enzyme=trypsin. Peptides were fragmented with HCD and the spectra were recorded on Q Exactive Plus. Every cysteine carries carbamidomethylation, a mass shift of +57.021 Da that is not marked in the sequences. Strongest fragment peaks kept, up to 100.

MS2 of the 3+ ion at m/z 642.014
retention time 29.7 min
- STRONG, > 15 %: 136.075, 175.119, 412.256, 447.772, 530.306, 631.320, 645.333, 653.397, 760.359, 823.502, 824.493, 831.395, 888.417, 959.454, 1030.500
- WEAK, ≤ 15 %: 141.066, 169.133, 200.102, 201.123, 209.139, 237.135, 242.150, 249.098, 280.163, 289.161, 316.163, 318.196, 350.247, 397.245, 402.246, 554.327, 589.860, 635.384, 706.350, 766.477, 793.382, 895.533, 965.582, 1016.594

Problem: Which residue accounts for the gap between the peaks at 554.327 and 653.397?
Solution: Taking the difference yields 99.070, in agreement with valine (V), residue mass 99.068.

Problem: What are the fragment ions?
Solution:
| m/z | ion |
|---|---|
| 175.119 | y1 |
| 289.161 | y2 |
| 402.246 | y3 |
| 530.306 | y5 |
| 645.333 | y6 |
| 760.359 | y7 |
| 831.395 | y8 |
| 888.417 | y9 |
| 959.454 | y10 |
| 1030.500 | y11 |
| 554.327 | b6 |
| 653.397 | b7 |
| 766.477 | b8 |
| 823.502 | b9 |
| 412.256 | b9^2 |
| 447.772 | b10^2 |
| 965.582 | b11 |
| 635.384 | b7-18 |
| 318.196 | b7-18^2 |
| 200.102 | GAA internal |
| 201.123 | VT internal |
| 242.150 | IGA internal |
| 397.245 | PVTV internal |

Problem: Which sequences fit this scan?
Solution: GAKPVTVIGAAAGADDGAINR (0.99)

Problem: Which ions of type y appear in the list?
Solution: y1, y2, y3, y5, y6, y7, y8, y9, y10 and y11.

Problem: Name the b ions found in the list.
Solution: b6, b7, b8, b9, b10 and b11.

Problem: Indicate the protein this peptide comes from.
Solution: beta-glucosidase (CCNA_03149, A0A0H3CBJ4), residues 110 to 130.